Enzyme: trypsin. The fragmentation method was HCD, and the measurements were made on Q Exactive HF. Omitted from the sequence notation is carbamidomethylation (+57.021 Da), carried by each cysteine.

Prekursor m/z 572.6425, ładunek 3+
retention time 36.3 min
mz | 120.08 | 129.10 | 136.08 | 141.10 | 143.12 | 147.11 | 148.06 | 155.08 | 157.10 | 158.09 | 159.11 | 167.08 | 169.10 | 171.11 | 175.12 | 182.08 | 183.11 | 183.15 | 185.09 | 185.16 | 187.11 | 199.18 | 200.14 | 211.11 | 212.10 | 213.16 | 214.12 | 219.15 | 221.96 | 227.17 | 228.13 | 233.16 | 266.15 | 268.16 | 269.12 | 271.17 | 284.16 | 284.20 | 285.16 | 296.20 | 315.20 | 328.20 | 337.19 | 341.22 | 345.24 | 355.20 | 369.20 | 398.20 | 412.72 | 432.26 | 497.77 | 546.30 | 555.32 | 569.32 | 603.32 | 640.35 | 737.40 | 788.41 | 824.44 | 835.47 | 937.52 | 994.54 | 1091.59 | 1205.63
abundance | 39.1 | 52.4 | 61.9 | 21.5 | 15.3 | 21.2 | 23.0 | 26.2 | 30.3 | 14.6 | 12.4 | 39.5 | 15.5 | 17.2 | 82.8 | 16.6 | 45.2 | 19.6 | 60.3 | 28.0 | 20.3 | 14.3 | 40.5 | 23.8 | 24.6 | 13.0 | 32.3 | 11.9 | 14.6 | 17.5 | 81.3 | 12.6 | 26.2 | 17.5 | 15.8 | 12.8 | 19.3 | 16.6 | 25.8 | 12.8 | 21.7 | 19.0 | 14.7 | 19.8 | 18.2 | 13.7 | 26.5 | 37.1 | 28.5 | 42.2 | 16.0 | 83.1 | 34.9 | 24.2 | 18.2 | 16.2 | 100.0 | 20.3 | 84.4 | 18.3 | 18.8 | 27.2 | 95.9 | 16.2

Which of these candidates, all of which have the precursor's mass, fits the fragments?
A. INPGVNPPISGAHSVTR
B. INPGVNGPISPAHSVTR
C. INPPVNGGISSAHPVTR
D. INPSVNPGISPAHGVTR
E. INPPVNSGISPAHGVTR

D, peptide INPSVNPGISPAHGVTR. Number of matched b and y ions: 2 for A, 2 for B, 2 for C, 17 for D and 13 for E.

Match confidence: firm
Fragment ions: 737.40 y7; 1091.59 y11; 824.44 y8; 546.30 y11 2+; 175.12 y1; 228.13 b2; 185.09 PS internal; 129.10 GV-CO internal; 432.26 y4; 200.14 a2; 167.08 PS-H2O internal; 398.20 NPSV internal; 214.12 VN internal; 157.10 GV internal; 412.72 y8 2+; 994.54 y10; 369.20 y7 2+; 266.15 PSV-H2O internal; 155.08 PG internal; 285.16 y5 2+; 212.10 NP internal; 569.32 y5; 211.11 b2-NH3; 141.10 PA-CO internal; 187.11 SV internal; 284.16 PSV internal; 937.52 y9; 603.32 y12 2+; 268.16 PGI internal; 171.11 GI internal; 640.35 y6; 1205.63 y12; 497.77 y10 2+; 269.12 NPG internal; 169.10 PA internal; 143.12 GI-CO internal; 158.09 y1-NH3; 355.20 PGIS internal; 159.11 SV-CO internal